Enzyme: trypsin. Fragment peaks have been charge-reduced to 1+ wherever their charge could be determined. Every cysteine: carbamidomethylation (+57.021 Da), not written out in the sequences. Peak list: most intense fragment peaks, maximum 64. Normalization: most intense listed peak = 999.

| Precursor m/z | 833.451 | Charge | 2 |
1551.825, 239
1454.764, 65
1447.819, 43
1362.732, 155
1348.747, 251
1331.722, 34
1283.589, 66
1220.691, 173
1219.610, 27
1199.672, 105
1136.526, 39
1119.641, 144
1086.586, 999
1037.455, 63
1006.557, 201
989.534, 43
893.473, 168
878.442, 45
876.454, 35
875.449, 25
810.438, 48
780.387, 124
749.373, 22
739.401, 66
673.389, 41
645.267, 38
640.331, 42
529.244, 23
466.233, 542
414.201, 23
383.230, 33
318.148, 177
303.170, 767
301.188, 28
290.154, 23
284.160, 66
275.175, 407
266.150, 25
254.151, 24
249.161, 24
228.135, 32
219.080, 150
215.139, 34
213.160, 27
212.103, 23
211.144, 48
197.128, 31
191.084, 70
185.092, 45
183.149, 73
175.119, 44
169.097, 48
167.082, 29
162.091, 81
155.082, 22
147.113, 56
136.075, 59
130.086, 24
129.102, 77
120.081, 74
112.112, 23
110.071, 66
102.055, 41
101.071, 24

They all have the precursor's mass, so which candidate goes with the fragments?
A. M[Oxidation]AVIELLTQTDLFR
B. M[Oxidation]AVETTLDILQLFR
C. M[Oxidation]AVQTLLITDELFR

(C)
Ion types: b and y; matched: 5 for A, 5 for B and 10 for C.

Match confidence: 0.99
Fragment matches:
mz,ion
101.071,immonium Q
102.055,immonium E
120.081,immonium F
155.082,b2-CH4SO+
175.119,y1+
191.084,a2+
219.080,b2+
254.151,b3-CH4SO+
290.154,a3+
318.148,b3+
529.244,b5-H2O+
780.387,y6+
876.454,y7-NH3+
893.473,y7+
989.534,y8-NH3+
1006.557,y8+
1119.641,y9+
1220.691,y10+
1331.722,y11-NH3+
1348.747,y11+
1447.819,y12+